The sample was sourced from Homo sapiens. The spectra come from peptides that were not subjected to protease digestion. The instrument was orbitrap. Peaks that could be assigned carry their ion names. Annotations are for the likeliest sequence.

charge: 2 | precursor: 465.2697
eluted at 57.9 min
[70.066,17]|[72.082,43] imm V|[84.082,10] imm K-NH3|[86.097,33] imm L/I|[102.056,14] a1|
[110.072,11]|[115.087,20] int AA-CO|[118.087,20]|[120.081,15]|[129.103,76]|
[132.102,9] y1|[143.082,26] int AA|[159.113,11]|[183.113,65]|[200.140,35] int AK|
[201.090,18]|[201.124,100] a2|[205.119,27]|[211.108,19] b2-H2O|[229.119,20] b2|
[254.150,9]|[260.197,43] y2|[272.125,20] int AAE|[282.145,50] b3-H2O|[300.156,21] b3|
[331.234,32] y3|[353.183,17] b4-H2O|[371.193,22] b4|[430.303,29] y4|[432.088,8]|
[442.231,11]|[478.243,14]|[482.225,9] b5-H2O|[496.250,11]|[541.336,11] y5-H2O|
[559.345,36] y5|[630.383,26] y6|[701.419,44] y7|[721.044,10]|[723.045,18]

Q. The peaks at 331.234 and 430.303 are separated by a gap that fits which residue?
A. Taking the difference yields 99.069, in agreement with valine (V), residue mass 99.068.

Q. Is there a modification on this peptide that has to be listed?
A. No, none to report.

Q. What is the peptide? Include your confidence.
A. EVAAEVAKL
Match probability: 0.99
Not ruled out: none

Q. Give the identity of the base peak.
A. m/z 201.124 corresponds to a2, i.e. the first 2 residues (EV), charge 1+, minus CO.

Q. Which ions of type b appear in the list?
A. b2, b3 and b4.

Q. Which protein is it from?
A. Methionine--tRNA ligase, cytoplasmic (MARS1, P56192), residues 868 to 876.